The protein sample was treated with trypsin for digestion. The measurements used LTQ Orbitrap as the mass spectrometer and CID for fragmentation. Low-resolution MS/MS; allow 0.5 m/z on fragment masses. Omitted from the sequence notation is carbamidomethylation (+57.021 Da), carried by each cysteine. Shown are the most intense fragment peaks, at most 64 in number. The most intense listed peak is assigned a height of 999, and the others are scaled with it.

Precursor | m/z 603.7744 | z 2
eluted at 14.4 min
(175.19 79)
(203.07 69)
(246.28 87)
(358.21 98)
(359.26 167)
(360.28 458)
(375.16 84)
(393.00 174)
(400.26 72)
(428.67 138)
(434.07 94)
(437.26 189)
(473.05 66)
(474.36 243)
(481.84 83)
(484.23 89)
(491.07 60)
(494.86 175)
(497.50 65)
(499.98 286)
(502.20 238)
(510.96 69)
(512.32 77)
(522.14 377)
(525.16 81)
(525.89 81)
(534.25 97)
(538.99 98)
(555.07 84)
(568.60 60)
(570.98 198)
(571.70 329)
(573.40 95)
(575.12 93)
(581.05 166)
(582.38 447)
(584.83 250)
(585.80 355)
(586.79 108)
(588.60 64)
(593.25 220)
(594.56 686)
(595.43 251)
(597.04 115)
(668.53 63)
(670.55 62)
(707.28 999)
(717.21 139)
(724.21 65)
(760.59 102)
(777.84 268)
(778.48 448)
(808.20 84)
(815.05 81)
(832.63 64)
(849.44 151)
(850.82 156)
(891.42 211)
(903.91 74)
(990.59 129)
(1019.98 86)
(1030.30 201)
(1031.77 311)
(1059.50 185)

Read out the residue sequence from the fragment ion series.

Precursor record: m/z 603.7744 | charge 2+ | neutral mass 1205.534 Da.

Take water plus a proton (19.018) as the start and read the y series from the C-terminus:
y1 175.19: +156.17 = R
y2 246.28: +71.09 = A
y3 375.16: +128.88 = E
y4 522.14: +146.98 = a mass that would fit F, or M(+15.99)
y5 593.25: +71.11 = A
y6 707.28: +114.03 = N
y7 778.48: +71.20 = A
y8 891.42: +112.94 = L/I
Between the last y ion and the whole peptide (MH+): 315.12 = tentatively E + W, order unknown

What the steps support is <315.12>LANA<146.98>EAR; they leave the rest open. Any L could be I.

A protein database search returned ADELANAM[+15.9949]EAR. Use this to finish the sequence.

The gap of 315.12 is ADE, calculated 315.107.
The gap of 146.98 is M[+15.9949], calculated 147.035.
Peptide mass: 1205.535 Da (calculated).

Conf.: very high
Marked peaks: y1 = 175.19, y2 = 246.28, y3 = 375.16, y9++ = 510.96, y4 = 522.14, y5 = 593.25, precursor-H2O++ = 594.56, y6 = 707.28, y7 = 778.48, y8 = 891.42